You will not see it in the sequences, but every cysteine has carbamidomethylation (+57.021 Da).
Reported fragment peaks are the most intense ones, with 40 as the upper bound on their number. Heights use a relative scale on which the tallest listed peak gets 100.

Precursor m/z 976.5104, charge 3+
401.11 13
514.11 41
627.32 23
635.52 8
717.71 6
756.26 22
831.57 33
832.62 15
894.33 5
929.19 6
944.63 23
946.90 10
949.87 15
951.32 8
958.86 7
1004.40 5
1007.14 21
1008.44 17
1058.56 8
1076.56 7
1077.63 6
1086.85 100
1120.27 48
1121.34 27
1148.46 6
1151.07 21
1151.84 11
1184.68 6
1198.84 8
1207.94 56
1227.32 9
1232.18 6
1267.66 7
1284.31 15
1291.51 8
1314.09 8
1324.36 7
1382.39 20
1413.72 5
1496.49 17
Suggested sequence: (carb)-DELILEGNDIELVSNSAALIQQATTVK
Confidence in the match: possible, 40%
Also possible: none of these (possible, 60%)
Measured neutral mass: 2926.509 Da
Matched peaks:
* 1058.56 = y20^2
* 1086.85 = y21^2
* 1151.07 = y22^2
* 1207.94 = y23^2
* 401.11 = b3
* 514.11 = b4
* 627.32 = b5
* 756.26 = b6
* 1284.31 = b11
* 1496.49 = b13
* 1291.51 = b24^2
* 1413.72 = y14-H2O
* 1382.39 = b26-H2O^2

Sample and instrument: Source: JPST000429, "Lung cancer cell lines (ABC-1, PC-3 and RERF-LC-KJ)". The biological source of the sample is Homo sapiens. Sample details: strain: PC-3; material: cells; health: lung adenocarcinoma. Protease: trypsin. Acquisition: CID on LTQ Orbitrap. Fragments were measured at unit resolution, so match them within 0.5 m/z.